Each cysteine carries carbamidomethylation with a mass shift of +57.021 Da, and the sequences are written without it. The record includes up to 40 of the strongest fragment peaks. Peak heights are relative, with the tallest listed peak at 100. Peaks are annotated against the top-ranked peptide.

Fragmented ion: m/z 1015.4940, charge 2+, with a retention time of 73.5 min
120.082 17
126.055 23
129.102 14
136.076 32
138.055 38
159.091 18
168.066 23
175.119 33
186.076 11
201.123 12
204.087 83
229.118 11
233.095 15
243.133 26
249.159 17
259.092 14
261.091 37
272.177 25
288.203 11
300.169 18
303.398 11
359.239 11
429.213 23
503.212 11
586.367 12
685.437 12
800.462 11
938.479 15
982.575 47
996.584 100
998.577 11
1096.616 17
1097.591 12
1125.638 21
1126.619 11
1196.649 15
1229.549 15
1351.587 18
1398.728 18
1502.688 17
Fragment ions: none made
Best hit: unassigned
Observed mass: 2028.973 Da

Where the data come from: The enzyme used for digestion was trypsin. Precursors were fragmented using HCD.